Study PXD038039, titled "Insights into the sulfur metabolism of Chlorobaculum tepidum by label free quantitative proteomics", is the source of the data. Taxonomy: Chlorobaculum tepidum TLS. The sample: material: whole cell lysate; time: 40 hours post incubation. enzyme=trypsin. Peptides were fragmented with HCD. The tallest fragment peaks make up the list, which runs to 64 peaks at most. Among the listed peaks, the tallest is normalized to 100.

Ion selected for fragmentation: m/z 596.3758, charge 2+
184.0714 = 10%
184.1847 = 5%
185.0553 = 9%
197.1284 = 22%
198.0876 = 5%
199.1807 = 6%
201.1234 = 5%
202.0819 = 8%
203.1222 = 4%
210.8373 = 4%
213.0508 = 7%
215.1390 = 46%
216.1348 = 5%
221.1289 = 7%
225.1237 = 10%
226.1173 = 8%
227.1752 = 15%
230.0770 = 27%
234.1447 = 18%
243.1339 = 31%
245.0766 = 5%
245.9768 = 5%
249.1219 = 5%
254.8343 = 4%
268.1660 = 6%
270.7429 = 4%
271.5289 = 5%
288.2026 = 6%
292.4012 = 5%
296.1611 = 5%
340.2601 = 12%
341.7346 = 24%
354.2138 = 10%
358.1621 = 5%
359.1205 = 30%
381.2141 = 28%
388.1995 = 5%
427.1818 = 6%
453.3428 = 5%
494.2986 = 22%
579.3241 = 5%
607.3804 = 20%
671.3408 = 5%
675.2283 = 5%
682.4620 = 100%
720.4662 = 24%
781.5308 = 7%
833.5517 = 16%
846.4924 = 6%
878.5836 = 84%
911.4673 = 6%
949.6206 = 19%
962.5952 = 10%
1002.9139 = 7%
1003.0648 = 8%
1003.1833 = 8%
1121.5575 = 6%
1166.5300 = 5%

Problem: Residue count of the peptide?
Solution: It contains 11 residues.

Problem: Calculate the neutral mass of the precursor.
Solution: 1190.737 Da, from (m/z − 1.00728) × 2.

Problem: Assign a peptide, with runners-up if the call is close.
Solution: ELAPVPALLIR
Probability correct: 99%

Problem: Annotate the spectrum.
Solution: int. PV at 197.1284; int. LL-CO at 199.1807; a2 at 215.1390; b2-H2O at 225.1237; int. LL at 227.1752; b2 at 243.1339; int. APV at 268.1660; y2 at 288.2026; b3-H2O at 296.1611; int. LLI at 340.2601; y6²⁺ at 341.7346; y6 at 682.4620; y7 at 781.5308; y8 at 878.5836; y9 at 949.6206
Probable co-eluting peptide: NDELLIIFSK, charge 2, m/z 596.33; its peaks: b2 at 230.0770; y2 at 234.1447; b3 at 359.1205; y3 at 381.2141; y4 at 494.2986; y5 at 607.3804; y6 at 720.4662; y7 at 833.5517; y8 at 962.5952